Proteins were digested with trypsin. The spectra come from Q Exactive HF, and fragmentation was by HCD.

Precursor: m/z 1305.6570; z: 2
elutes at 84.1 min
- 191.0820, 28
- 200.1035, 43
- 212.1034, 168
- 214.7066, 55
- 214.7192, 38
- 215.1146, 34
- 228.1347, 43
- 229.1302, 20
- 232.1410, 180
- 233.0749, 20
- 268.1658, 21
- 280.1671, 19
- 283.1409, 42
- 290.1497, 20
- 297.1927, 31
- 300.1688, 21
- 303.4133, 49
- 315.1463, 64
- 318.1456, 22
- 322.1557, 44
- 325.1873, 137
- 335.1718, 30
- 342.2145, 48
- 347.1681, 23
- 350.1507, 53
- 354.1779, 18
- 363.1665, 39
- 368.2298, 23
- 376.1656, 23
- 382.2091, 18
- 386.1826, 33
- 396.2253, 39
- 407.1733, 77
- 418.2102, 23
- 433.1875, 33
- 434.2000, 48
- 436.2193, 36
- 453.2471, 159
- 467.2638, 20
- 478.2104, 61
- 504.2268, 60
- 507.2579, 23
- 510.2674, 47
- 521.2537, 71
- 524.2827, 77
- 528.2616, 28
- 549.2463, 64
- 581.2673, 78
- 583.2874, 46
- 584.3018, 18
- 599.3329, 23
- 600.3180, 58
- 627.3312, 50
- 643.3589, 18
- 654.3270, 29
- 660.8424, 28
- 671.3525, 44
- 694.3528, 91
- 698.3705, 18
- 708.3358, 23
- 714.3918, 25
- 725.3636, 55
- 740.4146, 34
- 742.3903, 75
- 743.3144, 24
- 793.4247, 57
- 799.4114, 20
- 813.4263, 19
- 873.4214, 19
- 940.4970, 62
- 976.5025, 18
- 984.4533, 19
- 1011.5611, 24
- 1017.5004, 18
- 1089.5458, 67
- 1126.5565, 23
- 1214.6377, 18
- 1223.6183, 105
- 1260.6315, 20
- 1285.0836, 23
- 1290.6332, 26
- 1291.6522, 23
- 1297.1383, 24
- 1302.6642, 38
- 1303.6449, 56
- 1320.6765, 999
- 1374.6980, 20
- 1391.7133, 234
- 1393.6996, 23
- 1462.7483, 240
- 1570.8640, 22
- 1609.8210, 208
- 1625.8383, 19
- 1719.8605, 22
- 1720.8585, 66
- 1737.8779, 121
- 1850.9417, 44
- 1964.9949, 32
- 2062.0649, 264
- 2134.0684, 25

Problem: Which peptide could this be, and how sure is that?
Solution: YWGAAPNLQFAAPPWFVLFSN(deam)GR, probability 99%

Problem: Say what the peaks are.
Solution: 200.10 int. GAA | 212.10 int. PN | 215.11 y2-17 | 228.13 int. NL | 232.14 y2 | 283.14 int. APN | 290.15 int. FAA | 315.15 int. WGA | 322.16 a2 | 325.19 int. PNL | 347.17 y3 | 350.15 b2 | 354.18 int. AAPN | 386.18 int. WGAA | 396.23 int. APNL | 407.17 b3 | 418.21 int. QFAA | 434.20 y4 | 453.25 int. PNLQ | 478.21 b4 | 521.25 a5 | 528.26 int. PPWF | 549.25 b5 | 581.27 y5 | 600.32 int. PNLQF | 627.33 int. PPWFV | 643.36 int. PWFVL | 660.84 y11^2+ | 671.35 int. PNLQFA | 694.35 y6 | 740.41 int. PPWFVL | 743.31 b7-17 | 793.42 y7 | 873.42 b8 | 940.50 y8 | 984.45 b9-17 | 1223.62 y10 | 1290.63 b12 | 1297.14 precursor-17^2+ | 1302.66 y11-18 | 1303.64 y11-17 | 1320.68 y11 | 1374.70 y12-17 | 1391.71 y12 | 1462.75 y13 | 1609.82 y14 | 1719.86 y15-18 | 1720.86 y15-17 | 1737.88 y15 | 1850.94 y16 | 1964.99 y17 | 2062.06 y18